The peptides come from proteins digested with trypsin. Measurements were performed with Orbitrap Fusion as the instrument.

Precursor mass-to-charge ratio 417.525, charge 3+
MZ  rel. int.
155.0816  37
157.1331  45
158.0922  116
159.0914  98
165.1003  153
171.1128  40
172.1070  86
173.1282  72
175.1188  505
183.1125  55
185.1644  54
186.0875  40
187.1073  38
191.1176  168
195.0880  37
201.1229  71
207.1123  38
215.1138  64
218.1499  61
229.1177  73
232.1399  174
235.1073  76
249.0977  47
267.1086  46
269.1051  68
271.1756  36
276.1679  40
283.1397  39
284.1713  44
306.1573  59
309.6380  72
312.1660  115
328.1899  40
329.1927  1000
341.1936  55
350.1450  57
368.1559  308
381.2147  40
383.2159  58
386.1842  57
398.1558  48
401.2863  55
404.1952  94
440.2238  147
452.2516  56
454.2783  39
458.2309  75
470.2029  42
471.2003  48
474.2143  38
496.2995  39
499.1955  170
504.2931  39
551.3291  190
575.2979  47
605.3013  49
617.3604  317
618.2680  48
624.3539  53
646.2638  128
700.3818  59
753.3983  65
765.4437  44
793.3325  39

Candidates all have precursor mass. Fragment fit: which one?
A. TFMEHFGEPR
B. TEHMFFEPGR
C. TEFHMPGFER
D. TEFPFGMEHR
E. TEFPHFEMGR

B, i.e. TEHMFFEPGR.

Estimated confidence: high
Interpreted peaks: 155.0816: internal PG | 158.0922: y1-NH3 | 165.1003: y3++ | 175.1188: y1 | 215.1138: y2-NH3 | 232.1399: y2 | 249.0977: internal EH-H2O | 267.1086: internal EH | 269.1051: internal HM | 312.1660: y3-NH3 | 329.1927: y3 | 350.1450: b3-H2O | 368.1559: b3 | 440.2238: y4-H2O | 458.2309: y4 | 471.2003: a4 | 499.1955: b4 | 605.3013: y5 | 618.2680: a5 | 646.2638: b5 | 793.3325: b6